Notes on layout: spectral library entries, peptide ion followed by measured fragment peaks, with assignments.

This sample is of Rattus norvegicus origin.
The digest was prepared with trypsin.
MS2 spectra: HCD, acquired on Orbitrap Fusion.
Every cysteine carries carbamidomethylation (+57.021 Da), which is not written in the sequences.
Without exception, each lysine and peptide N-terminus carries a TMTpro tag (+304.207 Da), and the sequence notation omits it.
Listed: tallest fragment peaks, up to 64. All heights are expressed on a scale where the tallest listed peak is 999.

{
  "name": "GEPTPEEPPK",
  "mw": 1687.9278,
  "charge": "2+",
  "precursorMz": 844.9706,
  "mz": [136.062, 136.075, 152.057, 173.498, 173.502, 175.119, 179.169, 181.097, 199.108, 227.103, 230.170, 233.180, 274.690, 288.283, 305.214, 312.049, 323.225, 330.060, 356.145, 362.236, 388.288, 392.246, 420.241, 428.035, 451.320, 453.198, 463.283, 484.291, 485.286, 487.298, 489.304, 490.273, 490.308, 491.278, 548.372, 562.349, 588.330, 627.413, 635.342, 644.421, 645.351, 645.425, 661.383, 665.331, 671.367, 689.378, 756.456, 764.903, 774.467, 836.467, 915.473, 1000.561, 1016.519, 1044.514, 1162.667, 1198.662, 1368.660, 1374.686, 1515.783, 1515.896, 1528.792, 1530.803, 1531.807, 1533.814],
  "intensity": [205, 22, 398, 87, 68, 61, 24, 31, 29, 68, 195, 57, 32, 25, 115, 40, 27, 63, 103, 101, 55, 67, 25, 28, 374, 32, 176, 27, 57, 27, 23, 22, 43, 448, 254, 24, 43, 36, 22, 27, 48, 999, 65, 27, 50, 270, 72, 151, 59, 36, 102, 186, 87, 235, 22, 82, 30, 26, 30, 28, 40, 32, 38, 50],
  "assignment": ["", "", "", "", "", "", "", "int. PT-H2O", "int. PT", "int. EP", "", "", "", "", "tag ion", "", "", "", "int. PEE", "b1", "", "", "", "", "y1", "int. PEEP", "a2", "", "", "", "", "", "", "b2", "y2", "", "b3", "y3-H2O", "", "", "", "y3", "a4", "", "b4-H2O", "b4", "y4-H2O", "", "y4", "", "b6", "y6", "a7", "b7", "", "y8", "", "", "", "", "", "", "", ""]
}
Assignment confidence: 0.99

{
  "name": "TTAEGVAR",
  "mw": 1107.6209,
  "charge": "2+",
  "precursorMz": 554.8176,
  "mz": [157.109, 158.092, 173.092, 173.501, 175.119, 186.124, 201.087, 229.130, 230.170, 233.180, 246.156, 258.108, 280.672, 302.135, 305.215, 328.198, 329.182, 345.225, 354.198, 357.177, 359.156, 367.209, 382.709, 385.220, 402.246, 406.262, 430.230, 440.214, 458.225, 489.299, 507.310, 531.289, 532.805, 545.812, 578.347, 602.326, 679.395, 703.373, 707.389, 764.411, 804.421, 835.485, 861.444, 863.479, 876.455, 879.465, 903.467, 904.466, 907.477, 908.480, 909.483, 930.469, 933.480, 935.484, 936.486, 947.492, 948.492, 951.502, 952.506, 953.510, 976.487, 977.491, 978.494, 979.496],
  "intensity": [40, 191, 27, 28, 956, 49, 32, 282, 139, 51, 93, 40, 54, 28, 58, 38, 29, 29, 65, 39, 47, 30, 47, 69, 780, 115, 31, 31, 29, 37, 131, 41, 72, 80, 162, 82, 45, 113, 168, 468, 46, 70, 33, 152, 50, 118, 27, 42, 32, 46, 75, 86, 63, 96, 146, 439, 714, 583, 678, 999, 29, 29, 46, 55],
  "assignment": ["y1-H2O", "y1-NH3", "int. TA", "", "y1", "", "int. AE", "y2-NH3", "", "", "y2", "int. AEG", "", "int. TAE", "tag ion", "y3-NH3", "", "y3", "", "int. AEGV", "int. TAEG", "", "", "y4-NH3", "y4", "b1", "", "", "", "b2-H2O", "b2", "y5", "", "prec-H2O++", "b3", "y6", "a4", "y7", "b4", "b5", "", "a6", "", "b6", "", "", "", "", "", "", "", "", "", "", "", "", "", "", "", "", "", "", "", ""]
}
Assignment confidence: 0.99

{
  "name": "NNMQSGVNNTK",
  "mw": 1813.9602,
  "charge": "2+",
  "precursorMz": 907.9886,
  "mz": [173.499, 178.166, 179.170, 230.170, 232.177, 233.180, 251.204, 305.214, 374.235, 388.288, 391.263, 419.257, 451.320, 491.315, 505.306, 533.300, 534.284, 534.357, 552.367, 560.399, 636.345, 649.384, 664.341, 666.410, 681.369, 690.874, 691.372, 705.412, 763.427, 764.405, 775.370, 780.453, 792.399, 812.957, 832.845, 834.416, 851.435, 861.418, 862.403, 879.432, 879.521, 890.959, 899.473, 918.443, 936.452, 936.542, 990.501, 1007.527, 1023.574, 1035.520, 1134.609, 1149.241, 1149.560, 1151.633, 1263.604, 1620.784, 1625.801, 1636.813, 1637.800, 1641.817, 1654.829, 1657.841, 1659.848, 1660.844],
  "intensity": [588, 90, 152, 819, 172, 517, 86, 606, 84, 237, 101, 881, 983, 108, 282, 947, 91, 77, 657, 73, 561, 145, 820, 524, 129, 101, 404, 113, 231, 221, 83, 999, 791, 81, 80, 85, 114, 141, 105, 416, 241, 126, 539, 84, 574, 563, 92, 246, 755, 515, 132, 83, 368, 187, 157, 96, 104, 90, 251, 126, 404, 274, 188, 263],
  "assignment": ["", "", "", "", "", "", "", "tag ion", "", "", "a1", "b1", "y1", "", "a2", "b2", "", "y2-H2O", "y2", "", "a3", "y3-NH3", "b3", "y3", "", "", "", "", "y4-NH3", "a4", "b4-NH3", "y4", "b4", "", "", "", "a5", "b5-H2O", "b5-NH3", "b5", "y5", "", "prec-NH3++", "b6-H2O", "b6", "y6", "", "a7", "y7", "b7", "y8-NH3", "", "b8", "y8", "b9", "", "", "", "", "", "", "", "", ""]
}
Assignment confidence: 0.99

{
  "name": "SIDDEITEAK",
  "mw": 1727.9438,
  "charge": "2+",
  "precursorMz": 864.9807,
  "mz": [173.149, 173.500, 175.119, 179.170, 230.170, 232.177, 233.180, 248.194, 301.158, 305.214, 323.225, 360.104, 364.252, 388.288, 390.303, 392.246, 404.282, 406.261, 418.284, 418.298, 420.241, 451.319, 453.245, 487.319, 505.330, 522.356, 565.406, 617.392, 620.356, 633.386, 645.424, 651.398, 668.394, 676.438, 716.460, 735.383, 752.446, 816.961, 832.947, 836.432, 838.489, 847.488, 855.971, 892.501, 949.514, 977.509, 994.571, 1060.543, 1061.600, 1078.556, 1109.598, 1189.589, 1207.598, 1224.624, 1278.638, 1424.737, 1499.781, 1504.753, 1550.798, 1554.814, 1567.820, 1568.813, 1571.831, 1573.837],
  "intensity": [102, 316, 209, 91, 701, 104, 329, 87, 71, 702, 148, 69, 85, 145, 291, 585, 109, 68, 76, 661, 81, 999, 77, 82, 302, 616, 91, 172, 392, 98, 120, 220, 72, 102, 72, 597, 577, 83, 228, 116, 83, 66, 173, 67, 67, 432, 214, 123, 99, 169, 157, 96, 297, 104, 146, 71, 66, 66, 84, 64, 153, 362, 229, 278],
  "assignment": ["", "", "", "", "", "", "", "", "", "tag ion", "", "int. DDE", "a1", "", "", "b1", "", "", "", "", "", "y1", "", "b2-H2O", "b2", "y2", "", "", "b3", "y3-H2O", "", "y3", "", "", "", "b4", "y4", "", "", "", "", "", "prec-H2O++", "", "a6", "b6", "y6", "b7-H2O", "", "b7", "y7", "b8-H2O", "b8", "y8", "b9", "", "", "", "", "", "", "", "", ""]
}
Assignment confidence: 0.99

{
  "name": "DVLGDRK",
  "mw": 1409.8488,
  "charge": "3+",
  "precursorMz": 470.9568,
  "mz": [120.081, 136.076, 158.092, 173.500, 175.119, 215.139, 230.170, 233.180, 248.194, 271.176, 304.214, 305.214, 312.192, 323.225, 388.288, 392.246, 404.282, 409.244, 420.241, 434.240, 439.262, 440.283, 451.319, 452.303, 468.277, 489.780, 491.314, 496.314, 519.309, 555.309, 559.319, 617.351, 625.363, 625.863, 627.367, 627.870, 628.372, 654.377, 762.442, 769.432, 780.438, 781.436, 784.448, 786.455, 804.441, 818.417, 821.426, 822.433, 823.435, 831.484, 833.493, 834.496, 835.500, 836.503, 1072.559, 1082.590, 1083.594, 1088.584, 1090.581, 1094.602, 1096.600, 1098.613, 1100.618, 1102.617],
  "intensity": [80, 240, 189, 326, 999, 321, 254, 107, 80, 192, 243, 517, 235, 112, 207, 180, 92, 194, 660, 93, 127, 108, 300, 117, 918, 506, 333, 277, 363, 93, 254, 85, 86, 286, 200, 238, 403, 327, 93, 90, 283, 557, 335, 518, 91, 103, 86, 103, 177, 164, 82, 87, 110, 174, 80, 76, 145, 140, 348, 142, 230, 233, 407, 218],
  "assignment": ["", "", "", "", "", "", "", "", "", "", "y2++", "tag ion", "", "", "", "a1", "", "", "b1", "", "", "", "y1", "", "", "", "a2", "y6++", "b2", "", "", "", "", "", "", "", "", "", "y4-NH3", "", "", "", "", "", "b5", "", "", "", "", "", "", "", "", "", "", "", "", "", "", "", "", "", "", ""]
}
Assignment confidence: 0.98

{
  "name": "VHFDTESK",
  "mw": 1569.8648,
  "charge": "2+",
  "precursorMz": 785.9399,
  "mz": [138.055, 156.076, 158.092, 159.091, 173.497, 173.501, 174.153, 175.119, 186.176, 230.170, 232.176, 233.180, 245.124, 248.193, 285.041, 289.828, 305.214, 311.171, 316.830, 348.256, 374.237, 376.287, 383.824, 388.287, 402.747, 404.282, 406.018, 431.204, 433.272, 434.256, 451.319, 452.282, 497.249, 525.244, 538.351, 541.340, 548.372, 634.382, 660.414, 665.047, 667.390, 684.418, 685.420, 768.377, 768.440, 803.436, 804.483, 831.753, 847.532, 878.095, 883.464, 904.481, 941.317, 1030.536, 1167.594, 1193.664, 1211.702, 1339.686, 1363.813, 1392.733, 1396.731, 1410.736, 1414.747, 1416.754],
  "intensity": [101, 91, 144, 623, 270, 999, 98, 421, 91, 669, 152, 357, 108, 129, 96, 95, 893, 144, 98, 168, 117, 360, 98, 185, 141, 661, 105, 168, 186, 128, 601, 251, 130, 170, 176, 296, 135, 271, 106, 95, 113, 116, 133, 197, 200, 212, 106, 95, 106, 92, 270, 102, 93, 185, 185, 185, 104, 119, 105, 104, 182, 312, 110, 117],
  "assignment": ["", "", "", "", "", "", "", "", "", "", "", "", "", "", "", "", "tag ion", "", "", "", "", "a1", "", "", "", "b1", "", "", "", "", "y1", "", "", "", "y2", "b2", "", "", "a3", "", "y3", "", "", "", "y4", "b4", "", "", "", "", "y5", "b5", "", "y6", "y7", "", "", "", "", "", "", "", "", ""]
}
Assignment confidence: 0.99